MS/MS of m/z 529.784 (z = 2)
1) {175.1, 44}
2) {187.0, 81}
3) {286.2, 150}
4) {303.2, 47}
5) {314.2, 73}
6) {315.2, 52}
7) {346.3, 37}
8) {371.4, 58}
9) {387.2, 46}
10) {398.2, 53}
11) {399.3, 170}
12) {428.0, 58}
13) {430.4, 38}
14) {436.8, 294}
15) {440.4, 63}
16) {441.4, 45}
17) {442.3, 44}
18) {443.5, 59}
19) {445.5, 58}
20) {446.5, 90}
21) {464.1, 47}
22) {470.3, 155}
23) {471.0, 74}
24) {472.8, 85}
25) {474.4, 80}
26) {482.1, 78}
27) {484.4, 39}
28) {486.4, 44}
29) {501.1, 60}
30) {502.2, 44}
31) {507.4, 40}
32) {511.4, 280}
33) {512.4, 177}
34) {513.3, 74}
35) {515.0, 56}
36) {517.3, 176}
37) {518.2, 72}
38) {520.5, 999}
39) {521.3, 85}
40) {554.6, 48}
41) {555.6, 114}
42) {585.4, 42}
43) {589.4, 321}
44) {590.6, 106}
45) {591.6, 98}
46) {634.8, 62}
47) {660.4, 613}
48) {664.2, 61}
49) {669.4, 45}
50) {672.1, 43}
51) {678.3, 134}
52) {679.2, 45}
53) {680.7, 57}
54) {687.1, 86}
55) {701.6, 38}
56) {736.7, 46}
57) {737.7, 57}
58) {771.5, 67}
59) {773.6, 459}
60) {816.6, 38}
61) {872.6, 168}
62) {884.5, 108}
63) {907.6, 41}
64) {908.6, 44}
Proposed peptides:
1. GEVLADWLR (prob. 99%)
Modified residues: none
Intensity explained: 52%
Cleavages seen: 7 of 8
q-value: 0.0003
Source protein: Glycerol-1-phosphate dehydrogenase [NAD(P)+] (egsA, P94527)
Protein positions: 335-343
Order not fixed by the main ion series: G1-E2
Peak annotations:
175.1 → y1
187.0 → b2
286.2 → b3
399.3 → b4
436.8 → y7²⁺
470.3 → b5
474.4 → y3
520.5 → precursor-H2O²⁺
585.4 → b6
589.4 → y4
660.4 → y5
771.5 → b7
773.6 → y6
872.6 → y7
884.5 → b8

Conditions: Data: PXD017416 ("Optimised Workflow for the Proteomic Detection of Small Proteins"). The sample originates from Bacillus subtilis subsp. subtilis str. 168. The sample: strain: 168 trp+; material: cells; extract: trypsin digest; method: LTQ Orbitrap Elite, CID. The proteins were cleaved with trypsin. Spectra were acquired by CID fragmentation. The fragment scans are low resolution (about ±0.5 m/z).